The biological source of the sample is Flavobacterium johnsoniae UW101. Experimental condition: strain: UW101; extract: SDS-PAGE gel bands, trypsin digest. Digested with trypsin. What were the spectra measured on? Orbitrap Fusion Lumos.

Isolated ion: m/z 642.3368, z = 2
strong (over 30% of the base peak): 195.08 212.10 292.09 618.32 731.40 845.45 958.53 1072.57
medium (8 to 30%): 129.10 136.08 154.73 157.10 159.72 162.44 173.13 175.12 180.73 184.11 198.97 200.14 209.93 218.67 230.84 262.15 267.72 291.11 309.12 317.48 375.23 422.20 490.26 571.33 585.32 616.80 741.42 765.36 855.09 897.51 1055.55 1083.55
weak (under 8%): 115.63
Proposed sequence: NPNLNLQDLSR
P(correct): 99%
Mods: none; Calculated mass: 1282.6630 Da; Error: -3.0 ppm; Intensity explained: 60%; Backbone bonds with an ion: 10 of 10; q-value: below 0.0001; Protein: Transcriptional regulator, AraC family (Fjoh_0538, A5FMK0); Location: 261-271; Species: Flavobacterium johnsoniae; Precursor neutral mass: 1282.659 Da; Stretches of unproven order: none
Peaks accounted for: y8 (958.53), y7 (845.45), y5 (618.32), y6 (731.40), b2 (212.10), y9 (1072.57), b2-NH3 (195.08), y1 (175.12), y3 (375.23), y2 (262.15), y10^2 (585.32), b3-NH3 (309.12), y9-NH3 (1055.55), b4-NH3 (422.20), a2 (184.11), y4 (490.26)